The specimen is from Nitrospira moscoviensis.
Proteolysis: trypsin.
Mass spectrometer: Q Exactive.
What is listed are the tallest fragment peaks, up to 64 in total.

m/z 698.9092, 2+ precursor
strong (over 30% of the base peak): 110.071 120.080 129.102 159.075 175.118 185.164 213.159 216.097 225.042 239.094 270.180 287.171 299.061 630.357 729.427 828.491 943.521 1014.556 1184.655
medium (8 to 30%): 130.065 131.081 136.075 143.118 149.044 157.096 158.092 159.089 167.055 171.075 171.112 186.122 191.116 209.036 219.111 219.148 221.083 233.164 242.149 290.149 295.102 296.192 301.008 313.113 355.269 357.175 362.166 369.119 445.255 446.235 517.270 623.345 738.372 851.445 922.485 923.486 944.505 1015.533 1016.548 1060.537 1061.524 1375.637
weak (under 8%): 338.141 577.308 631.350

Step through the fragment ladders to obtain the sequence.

Charge 2+ and m/z 698.9092 put the neutral mass of the precursor at 1395.804 Da.

y-ion series, C-terminus onward, starting at 19.018 (water plus a proton):
y1 175.118: +156.100 = R
y(n) 446.235: +271.117 = possibly D + R
y(n) 517.270: +71.035 = A
y(n) 630.357: +113.087 = L/I
y(n) 729.427: +99.070 = V
y(n) 828.491: +99.064 = V
y(n) 943.521: +115.030 = D
y(n) 1014.556: +71.035 = A
y(n) 1184.655: +170.099 = possibly A + V, or G + L/I
Last y ion to whole peptide (MH+): 212.16 = possibly L/I + V

From a start of one proton (1.007), the b ions read from the N-terminal end:
b2 213.159: +212.152 = possibly L/I + V
b3 270.180: +57.021 = G

From b 270.180, y 1014.556 and the neutral mass: 113.08 = L/I

What the steps support is <gap 212.152>GLADVVLA<gap 271.117>R; they leave the rest open. Any L could be I.

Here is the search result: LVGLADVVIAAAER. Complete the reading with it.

212.152 = LV (calculated 212.152)
271.117 = AAE (calculated 271.117)
Whole peptide: calculated 1395.809 Da, measured 1395.804.

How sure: very strong
Fragment assignments: a2 = 185.164, y12 = 1184.655, b3 = 270.180, y10 = 1014.556, y1 = 175.118, b2 = 213.159, y9 = 943.521, y6 = 630.357, y7 = 729.427, y8 = 828.491, y5 = 517.270, int. GLA = 242.149, int. GLAD = 357.175, y1-NH3 = 158.092, y4 = 446.235